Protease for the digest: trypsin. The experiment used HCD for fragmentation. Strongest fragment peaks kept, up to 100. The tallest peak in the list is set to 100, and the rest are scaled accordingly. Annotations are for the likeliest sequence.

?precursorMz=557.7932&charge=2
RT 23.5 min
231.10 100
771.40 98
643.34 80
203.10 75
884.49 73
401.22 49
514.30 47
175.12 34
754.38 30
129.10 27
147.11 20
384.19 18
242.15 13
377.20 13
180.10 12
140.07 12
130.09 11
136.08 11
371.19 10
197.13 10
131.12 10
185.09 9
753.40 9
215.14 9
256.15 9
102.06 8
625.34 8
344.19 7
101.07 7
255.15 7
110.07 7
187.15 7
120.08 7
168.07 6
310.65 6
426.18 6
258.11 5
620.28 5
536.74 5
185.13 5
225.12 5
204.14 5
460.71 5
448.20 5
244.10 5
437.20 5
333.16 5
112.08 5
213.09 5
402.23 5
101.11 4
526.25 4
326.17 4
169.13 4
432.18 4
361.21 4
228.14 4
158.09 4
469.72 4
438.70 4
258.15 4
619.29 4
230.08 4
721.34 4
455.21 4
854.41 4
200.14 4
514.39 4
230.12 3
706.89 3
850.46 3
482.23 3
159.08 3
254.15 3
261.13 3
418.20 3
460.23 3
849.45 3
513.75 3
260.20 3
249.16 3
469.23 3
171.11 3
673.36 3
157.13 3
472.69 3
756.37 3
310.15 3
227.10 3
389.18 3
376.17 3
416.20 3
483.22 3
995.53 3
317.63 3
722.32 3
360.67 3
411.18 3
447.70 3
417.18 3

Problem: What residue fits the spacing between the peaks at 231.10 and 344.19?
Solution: The residue mass of leucine or isoleucine (L/I) is 113.08, which matches the gap of 113.09.

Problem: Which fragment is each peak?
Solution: 175.12 [y1], 401.22 [y3], 514.30 [y4], 643.34 [y5], 771.40 [y6], 884.49 [y7], 231.10 [b2], 344.19 [b3], 158.09 [y1-NH3], 384.19 [y3-NH3], 625.34 [y5-H2O], 754.38 [y6-NH3], 377.20 [y6-H2O²⁺], 213.09 [b2-H2O], 326.17 [b3-H2O], 455.21 [b4-NH3], 203.10 [a2], 227.10 [int PE], 242.15 [int IQ], 371.19 [int EIQ], 101.07 [Q immonium], 102.06 [E immonium]

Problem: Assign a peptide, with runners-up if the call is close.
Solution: TEIQELPER (0.99)

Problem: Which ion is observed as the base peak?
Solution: The signal at m/z 231.10 is annotated b2: the first 2 residues (TE), charge 1+.

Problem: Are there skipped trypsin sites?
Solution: Missed sites: 0.